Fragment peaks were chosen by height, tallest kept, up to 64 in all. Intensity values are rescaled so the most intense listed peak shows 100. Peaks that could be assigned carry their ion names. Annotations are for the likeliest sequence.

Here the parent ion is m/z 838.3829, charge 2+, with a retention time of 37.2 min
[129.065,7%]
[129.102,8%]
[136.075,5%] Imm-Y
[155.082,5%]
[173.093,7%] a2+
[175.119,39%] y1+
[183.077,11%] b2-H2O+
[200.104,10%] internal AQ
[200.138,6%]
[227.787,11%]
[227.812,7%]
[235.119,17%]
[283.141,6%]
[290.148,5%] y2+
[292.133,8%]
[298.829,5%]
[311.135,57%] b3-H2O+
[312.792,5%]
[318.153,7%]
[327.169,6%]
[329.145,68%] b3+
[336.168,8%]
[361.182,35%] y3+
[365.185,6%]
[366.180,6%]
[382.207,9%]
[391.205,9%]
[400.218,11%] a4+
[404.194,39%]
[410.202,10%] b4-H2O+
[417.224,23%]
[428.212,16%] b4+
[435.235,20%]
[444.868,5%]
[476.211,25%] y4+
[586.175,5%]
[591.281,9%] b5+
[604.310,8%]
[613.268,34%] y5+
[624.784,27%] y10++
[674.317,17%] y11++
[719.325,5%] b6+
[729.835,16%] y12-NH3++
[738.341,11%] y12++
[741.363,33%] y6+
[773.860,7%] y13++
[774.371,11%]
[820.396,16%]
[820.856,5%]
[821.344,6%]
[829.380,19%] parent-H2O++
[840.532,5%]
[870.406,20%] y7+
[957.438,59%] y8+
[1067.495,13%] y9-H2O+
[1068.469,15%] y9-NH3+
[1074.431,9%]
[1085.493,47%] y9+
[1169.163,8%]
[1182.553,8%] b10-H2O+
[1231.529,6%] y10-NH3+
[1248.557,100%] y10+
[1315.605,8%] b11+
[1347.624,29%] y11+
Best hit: EAQVYQSEKHDADR
How sure: 99%
Mods: none; Elemental formula: C69H106N22O27; From protein: Centrosomal protein of 170 kDa (Cep170, Q6A065); Species: Mus musculus; Measured neutral mass: 1674.751 Da; Residues whose order the peaks leave open: none

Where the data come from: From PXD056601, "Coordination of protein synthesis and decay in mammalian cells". The sample comes from Mus musculus. FASP digestion (TCEP reduction, iodoacetamide alkylation, trypsin/LysC), C18 StageTip desalting; nanoLC on 50 cm C18 column, 150 min gradient, Orbitrap Exploris 480, data-dependent HCD acquisition, label-free quantification. Protein digestion was performed with trypsin. Acquisition details: instrument Orbitrap Exploris 480, fragmentation HCD.